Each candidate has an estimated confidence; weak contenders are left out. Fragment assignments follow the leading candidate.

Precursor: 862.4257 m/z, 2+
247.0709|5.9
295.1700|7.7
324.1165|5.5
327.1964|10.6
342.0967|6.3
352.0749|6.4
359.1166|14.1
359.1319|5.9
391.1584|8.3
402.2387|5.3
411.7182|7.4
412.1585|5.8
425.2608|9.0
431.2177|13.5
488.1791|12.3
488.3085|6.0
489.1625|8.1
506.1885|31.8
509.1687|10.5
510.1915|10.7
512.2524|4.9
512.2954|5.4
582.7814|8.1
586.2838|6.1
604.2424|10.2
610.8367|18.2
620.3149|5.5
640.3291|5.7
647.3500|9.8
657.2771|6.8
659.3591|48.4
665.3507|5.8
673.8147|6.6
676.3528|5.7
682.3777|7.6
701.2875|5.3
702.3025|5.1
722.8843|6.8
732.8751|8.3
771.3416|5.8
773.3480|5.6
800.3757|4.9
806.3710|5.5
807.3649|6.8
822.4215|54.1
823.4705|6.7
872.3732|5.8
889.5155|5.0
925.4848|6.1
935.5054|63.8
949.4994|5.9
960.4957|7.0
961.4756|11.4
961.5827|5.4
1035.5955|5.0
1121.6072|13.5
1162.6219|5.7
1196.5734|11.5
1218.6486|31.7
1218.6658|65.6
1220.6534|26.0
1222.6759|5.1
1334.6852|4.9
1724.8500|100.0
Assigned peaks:
425.2608: y3+
512.2954: y4+
659.3591: y5+
822.4215: y6+
935.5054: y7+
1121.6072: y9+
1218.6658: y10+
391.1584: b3+
506.1885: b4+
488.1791: b4-H2O+
489.1625: b4-NH3+
359.1166: internal DQD
Interpretation: FDQDPSVLYFSIHR
Confidence: near certain
Mods: none; Calculated monoisotopic mass: 1722.8366 Da; Precursor error: +0.2 ppm; Share of listed intensity explained: 40%; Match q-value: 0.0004; Source protein: Protein deacetylase HDAC6 (Hdac6, Q9Z2V5); Peptide ends: one end was not made by the enzyme

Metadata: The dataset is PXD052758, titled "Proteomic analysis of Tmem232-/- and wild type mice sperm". Sampled organism(s): Mus musculus. Experimental condition: material: sperm from caudal epididymis; time: 8 weeks old; multiplexed genotypes: Tmem232 knockout and wild type. Protease for the digest: trypsin. Acquisition instrument: timsTOF Pro. The peak lists were processed by MaxQuant, which moves fragments of known charge to their 1+ m/z.